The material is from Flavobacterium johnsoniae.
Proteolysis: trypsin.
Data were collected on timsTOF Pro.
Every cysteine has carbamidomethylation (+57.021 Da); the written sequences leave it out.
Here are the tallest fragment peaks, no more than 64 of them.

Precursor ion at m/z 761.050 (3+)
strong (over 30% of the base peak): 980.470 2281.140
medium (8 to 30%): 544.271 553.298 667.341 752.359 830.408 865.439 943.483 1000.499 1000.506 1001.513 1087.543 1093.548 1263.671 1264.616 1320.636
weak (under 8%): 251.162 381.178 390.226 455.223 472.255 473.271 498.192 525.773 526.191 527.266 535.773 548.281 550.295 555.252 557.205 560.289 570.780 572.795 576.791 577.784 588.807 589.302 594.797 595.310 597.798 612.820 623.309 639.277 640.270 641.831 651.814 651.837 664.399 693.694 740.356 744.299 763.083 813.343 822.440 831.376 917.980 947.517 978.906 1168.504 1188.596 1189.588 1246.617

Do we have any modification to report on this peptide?
No, there is none to report.

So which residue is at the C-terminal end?
Residue: lysine (K).

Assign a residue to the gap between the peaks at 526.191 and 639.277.
A gap of 113.086 fits leucine or isoleucine (L/I), residue mass 113.084.

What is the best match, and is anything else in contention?
SDDAHIILDLTSGIYNYDKK - 99%

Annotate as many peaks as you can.
553.298 y4, 667.341 y5, 830.408 y6, 943.483 y7, 472.255 y7++, 1000.506 y8, 1087.543 y9, 544.271 y9++, 1188.596 y10, 594.797 y10++, 693.694 y18+++, 526.191 b5, 639.277 b6, 752.359 b7, 865.439 b8, 980.470 b9, 1093.548 b10, 597.798 b11++, 588.807 b11-H2O++, 1320.636 b13-H2O, 498.192 a5, 2281.140 prec, 1001.513 y8 M+1